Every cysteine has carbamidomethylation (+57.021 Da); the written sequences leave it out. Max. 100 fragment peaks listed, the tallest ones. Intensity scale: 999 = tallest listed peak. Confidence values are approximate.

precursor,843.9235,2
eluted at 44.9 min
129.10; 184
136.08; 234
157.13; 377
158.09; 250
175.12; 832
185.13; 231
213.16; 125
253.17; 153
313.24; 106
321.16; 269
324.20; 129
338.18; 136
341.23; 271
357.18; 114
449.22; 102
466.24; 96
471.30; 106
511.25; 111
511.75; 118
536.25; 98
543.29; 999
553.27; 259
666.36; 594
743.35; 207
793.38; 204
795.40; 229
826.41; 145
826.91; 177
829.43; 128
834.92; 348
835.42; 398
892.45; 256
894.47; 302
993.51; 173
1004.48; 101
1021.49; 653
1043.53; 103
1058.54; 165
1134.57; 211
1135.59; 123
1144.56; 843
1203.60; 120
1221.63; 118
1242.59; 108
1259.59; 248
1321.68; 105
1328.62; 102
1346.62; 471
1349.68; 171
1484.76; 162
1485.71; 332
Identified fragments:
175.12: y1
338.18: y2
466.24: y3
553.27: y4
666.36: y5
795.40: y6
894.47: y7
1144.56: y9
1259.59: y10
1346.62: y11
185.13: b2
341.23: b3
543.29: b5
793.38: b7
892.45: b8
1021.49: b9
511.25: b9^2
1134.57: b10
1349.68: b12
158.09: y1-NH3
321.16: y2-NH3
449.22: y3-NH3
536.25: y4-NH3
1328.62: y11-H2O
743.35: y12-NH3^2
324.20: b3-NH3
1203.60: b11-H2O
157.13: a2
313.24: a3
993.51: a9
1321.68: a12
834.92: prec-H2O^2
136.08: imm. Y
511.75: b9^2 isotope
835.42: prec-H2O^2 isotope
Interpretation: ALRSDSYVELSQYR
Reliability: 0.99
Runners-up: none in contention
Theoretical neutral mass: 1685.8373 Da | Error: -2.9 ppm | Backbone bonds with an ion: 11 of 13 | Measured neutral mass: 1685.832 Da

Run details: Species sampled: Homo sapiens. Experimental condition: clinical group: histologically normal; time: fetal; material: ovary; extract: basic reversed-phase peptide fractionation; method: basic reversed-phase fractionation, LTQ Orbitrap Elite; fraction: 07. Proteolysis was carried out with trypsin. Fragmentation: HCD.